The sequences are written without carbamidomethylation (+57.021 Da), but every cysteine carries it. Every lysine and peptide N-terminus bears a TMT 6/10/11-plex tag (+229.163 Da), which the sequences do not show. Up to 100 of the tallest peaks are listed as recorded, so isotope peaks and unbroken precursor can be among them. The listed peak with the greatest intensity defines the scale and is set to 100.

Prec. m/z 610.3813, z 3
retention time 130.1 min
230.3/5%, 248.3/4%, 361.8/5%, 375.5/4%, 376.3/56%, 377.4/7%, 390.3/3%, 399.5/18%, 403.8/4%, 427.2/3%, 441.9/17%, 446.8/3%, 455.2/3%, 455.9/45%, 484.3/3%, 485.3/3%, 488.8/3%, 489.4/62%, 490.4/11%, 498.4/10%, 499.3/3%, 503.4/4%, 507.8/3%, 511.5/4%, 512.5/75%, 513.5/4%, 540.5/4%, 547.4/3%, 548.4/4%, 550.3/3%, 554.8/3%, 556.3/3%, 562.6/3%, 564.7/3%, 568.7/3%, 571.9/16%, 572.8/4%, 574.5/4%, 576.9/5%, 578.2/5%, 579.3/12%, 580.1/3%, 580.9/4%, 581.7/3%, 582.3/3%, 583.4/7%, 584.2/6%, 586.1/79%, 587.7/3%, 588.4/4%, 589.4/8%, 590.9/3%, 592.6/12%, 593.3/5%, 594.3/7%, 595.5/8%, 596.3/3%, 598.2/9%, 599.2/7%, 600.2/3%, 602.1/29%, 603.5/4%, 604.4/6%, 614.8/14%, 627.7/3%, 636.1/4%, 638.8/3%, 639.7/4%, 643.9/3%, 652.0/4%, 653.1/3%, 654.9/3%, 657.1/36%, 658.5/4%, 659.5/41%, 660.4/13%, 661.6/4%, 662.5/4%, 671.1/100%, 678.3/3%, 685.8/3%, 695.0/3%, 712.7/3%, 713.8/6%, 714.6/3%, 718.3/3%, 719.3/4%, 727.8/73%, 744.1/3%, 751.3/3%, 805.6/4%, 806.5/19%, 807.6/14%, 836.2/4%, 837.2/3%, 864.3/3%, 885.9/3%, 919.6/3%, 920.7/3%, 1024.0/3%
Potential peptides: {"TLHTDILFGLIK": "very high, 99%"}
PTMs: only the fixed ones
Chemical formula: C81[13C]8H147N17[15N]2O21
Calculated mass: 1828.1228 Da
Intensity explained: 58%
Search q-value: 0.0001
Protein: Pre-mRNA-splicing factor ATP-dependent RNA helicase DHX16 (DHX16, O60231)
Position in protein: 526-537
Ion assignments: y1+ = 376.3, y1+ M+1 = 377.4, b5++ = 399.5, b6++ = 455.9, y2+ = 489.4, y2+ M+1 = 490.4, b7++ = 512.5, b8++ = 586.1, b9++ = 614.8, y4+ = 659.5, y4+ M+1 = 660.4, b10++ = 671.1, b11++ = 727.8, y5+ = 806.5, y6+ = 919.6

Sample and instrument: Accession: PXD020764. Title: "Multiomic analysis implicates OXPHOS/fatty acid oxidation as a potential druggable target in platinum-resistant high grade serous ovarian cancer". The sample analysed here came from Homo sapiens. Sample details: material: cells; health: high grade serous ovarian cancer; extract: acetyl-lysine peptide enrichment (acetylome); multiplexed conditions: cell line pairs (platinum-sensitive and resistant), carboplatin 8 h, 24 h or vehicle, plus bridge channel. Protease for the digest: trypsin. Mass spectrometer Orbitrap Fusion, fragmentation CID. Fragment tolerance: 0.5 m/z.